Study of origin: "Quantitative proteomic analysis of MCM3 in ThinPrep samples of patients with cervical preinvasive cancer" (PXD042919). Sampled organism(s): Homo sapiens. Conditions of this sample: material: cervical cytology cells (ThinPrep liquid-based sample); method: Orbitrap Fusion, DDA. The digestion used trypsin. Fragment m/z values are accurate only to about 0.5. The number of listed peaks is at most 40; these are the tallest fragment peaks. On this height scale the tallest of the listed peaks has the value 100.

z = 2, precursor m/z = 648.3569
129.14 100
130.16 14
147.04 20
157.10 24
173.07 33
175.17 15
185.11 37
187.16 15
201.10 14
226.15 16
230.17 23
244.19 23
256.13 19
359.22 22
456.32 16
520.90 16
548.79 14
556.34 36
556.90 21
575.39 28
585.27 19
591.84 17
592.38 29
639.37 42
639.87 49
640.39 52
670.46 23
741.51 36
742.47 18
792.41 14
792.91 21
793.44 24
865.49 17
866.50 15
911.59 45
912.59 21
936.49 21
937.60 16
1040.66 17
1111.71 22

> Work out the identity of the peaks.
| m/z | ion |
|---|---|
| 147.04 | y1 |
| 670.46 | y5 |
| 741.51 | y6 |
| 911.59 | y8 |
| 456.32 | y8²⁺ |
| 1040.66 | y9 |
| 520.90 | y9²⁺ |
| 1111.71 | y10 |
| 556.34 | y10²⁺ |
| 591.84 | y11²⁺ |
| 185.11 | b2 |
| 256.13 | b3 |
| 575.39 | b11²⁺ |
| 129.14 | y1-H2O |
| 359.22 | y3-H2O |
| 157.10 | a2 |
| 639.37 | prec-H2O²⁺ |
| 742.47 | y6 M+1 |
| 912.59 | y8 M+1 |

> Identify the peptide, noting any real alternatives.
LAAEGLAHRTEK
Reliability: 99%